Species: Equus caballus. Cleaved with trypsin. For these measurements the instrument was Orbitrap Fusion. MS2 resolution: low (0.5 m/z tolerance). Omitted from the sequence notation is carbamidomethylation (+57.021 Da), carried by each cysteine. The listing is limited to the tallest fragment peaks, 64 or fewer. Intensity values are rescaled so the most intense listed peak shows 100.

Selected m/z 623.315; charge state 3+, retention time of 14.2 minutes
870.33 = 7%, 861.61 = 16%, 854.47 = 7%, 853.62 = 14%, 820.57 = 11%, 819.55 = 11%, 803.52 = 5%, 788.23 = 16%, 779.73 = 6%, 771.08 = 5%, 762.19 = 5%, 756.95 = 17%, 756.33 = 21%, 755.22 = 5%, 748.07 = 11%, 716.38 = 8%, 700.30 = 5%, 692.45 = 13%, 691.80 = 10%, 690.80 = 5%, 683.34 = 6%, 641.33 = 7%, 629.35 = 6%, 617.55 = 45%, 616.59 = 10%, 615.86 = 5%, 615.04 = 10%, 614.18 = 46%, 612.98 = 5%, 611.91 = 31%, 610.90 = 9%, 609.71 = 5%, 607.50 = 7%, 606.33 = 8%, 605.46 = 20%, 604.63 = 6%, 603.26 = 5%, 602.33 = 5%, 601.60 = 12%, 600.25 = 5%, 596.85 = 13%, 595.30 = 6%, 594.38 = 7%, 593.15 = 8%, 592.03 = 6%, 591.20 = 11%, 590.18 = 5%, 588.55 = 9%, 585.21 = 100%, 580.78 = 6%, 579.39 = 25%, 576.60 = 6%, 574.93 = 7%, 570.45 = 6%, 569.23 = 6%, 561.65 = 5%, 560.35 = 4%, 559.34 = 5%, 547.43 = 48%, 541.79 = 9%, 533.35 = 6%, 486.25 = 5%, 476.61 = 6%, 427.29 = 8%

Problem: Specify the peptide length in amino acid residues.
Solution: 16 residues in total.

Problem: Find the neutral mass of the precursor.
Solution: 1866.923 Da, obtained as 3 × (m/z − 1.00728).

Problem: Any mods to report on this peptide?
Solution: Modifications to report: none.

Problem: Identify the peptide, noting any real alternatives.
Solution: DLKETSEIVHNGNHFK
Probability correct: 0.99
Alternative assignments: n/a

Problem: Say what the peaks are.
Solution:
585.21: y15+++
547.43: y14+++
617.55: precursor-H2O+++
756.33: y13++
861.61: b15++
788.23: b14++
691.80: y12++
427.29: y7++
716.38: y6
803.52: b7
486.25: b4
602.33: y5

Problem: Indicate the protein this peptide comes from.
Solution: Fatty acid-binding protein, liver (FABP1, F6UL59), residues 34 to 49.

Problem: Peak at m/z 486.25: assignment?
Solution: m/z 486.25, ion b4, the first 4 residues (DLKE), charge 1+.